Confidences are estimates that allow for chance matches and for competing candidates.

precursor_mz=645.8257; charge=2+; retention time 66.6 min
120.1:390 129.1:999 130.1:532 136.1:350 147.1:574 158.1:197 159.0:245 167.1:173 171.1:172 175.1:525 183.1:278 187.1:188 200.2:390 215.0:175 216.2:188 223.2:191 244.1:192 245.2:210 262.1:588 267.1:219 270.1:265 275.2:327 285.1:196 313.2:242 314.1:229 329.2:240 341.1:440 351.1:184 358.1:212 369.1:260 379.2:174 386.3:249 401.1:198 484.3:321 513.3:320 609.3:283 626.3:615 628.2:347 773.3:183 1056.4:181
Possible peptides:
  [Carbamyl]-RLPTDFNEGAK: medium, 80%
  another sequence or form: very low, 20%
Peak assignments:
y1-H2O	129.1
b5	626.3
y1	147.1
F immonium	120.1
b1	200.2
y3	275.2
b5-NH3	609.3
y4-H2O	386.3
b2	313.2
a2	285.1
b6	773.3
b9-NH3	1056.4

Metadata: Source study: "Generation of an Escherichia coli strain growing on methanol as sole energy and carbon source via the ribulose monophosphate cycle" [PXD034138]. The sample is from Escherichia coli. Sample conditions: material: cells. The proteins had been digested by trypsin. MS instrument: Orbitrap Fusion Lumos. Fragment masses are of low resolution, good to about 0.5 m/z.